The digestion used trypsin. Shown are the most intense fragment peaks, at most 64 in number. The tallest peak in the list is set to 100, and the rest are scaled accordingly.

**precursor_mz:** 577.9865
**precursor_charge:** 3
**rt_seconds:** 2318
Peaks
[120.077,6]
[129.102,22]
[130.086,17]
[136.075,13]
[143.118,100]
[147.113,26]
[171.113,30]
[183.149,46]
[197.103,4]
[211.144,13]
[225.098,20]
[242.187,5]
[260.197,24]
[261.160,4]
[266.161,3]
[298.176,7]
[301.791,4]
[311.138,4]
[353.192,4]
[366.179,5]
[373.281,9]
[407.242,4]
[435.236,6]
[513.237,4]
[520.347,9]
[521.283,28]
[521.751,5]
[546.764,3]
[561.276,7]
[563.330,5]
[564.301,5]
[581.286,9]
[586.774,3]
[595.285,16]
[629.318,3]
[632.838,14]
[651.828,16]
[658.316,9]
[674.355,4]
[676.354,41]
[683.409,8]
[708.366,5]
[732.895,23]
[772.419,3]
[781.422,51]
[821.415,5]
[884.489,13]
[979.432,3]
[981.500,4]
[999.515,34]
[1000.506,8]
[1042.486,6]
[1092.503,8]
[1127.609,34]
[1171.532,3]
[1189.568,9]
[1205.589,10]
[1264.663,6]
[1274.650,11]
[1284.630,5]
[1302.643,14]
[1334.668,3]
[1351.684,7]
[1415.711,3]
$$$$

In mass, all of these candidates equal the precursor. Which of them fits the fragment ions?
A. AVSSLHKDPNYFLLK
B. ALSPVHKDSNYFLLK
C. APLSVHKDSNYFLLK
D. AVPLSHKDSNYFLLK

Which one? D, AVPLSHKDSNYFLLK.

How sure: confident
Labelled peaks: 129.102 y1-H2O; 130.086 y1-NH3; 136.075 Imm-Y; 143.118 a2; 147.113 y1; 171.113 b2; 183.149 internal-PL-CO; 197.103 internal-SH-CO; 211.144 internal-PL; 225.098 internal-SH; 242.187 y2-H2O; 260.197 y2; 261.160 internal-FL; 266.161 internal-HK; 298.176 internal-PLS; 311.138 internal-YF; 353.192 internal-SHK; 373.281 y3; 435.236 internal-PLSH; 520.347 y4; 521.283 y13+++; 563.330 internal-PLSHK; 632.838 y10++; 676.354 y11++; 683.409 y5; 732.895 y12++; 772.419 y13-H2O++; 781.422 y13++; 884.489 y7; 981.500 y8-H2O; 999.515 y8; 1127.609 y9; 1264.663 y10; 1334.668 y11-NH3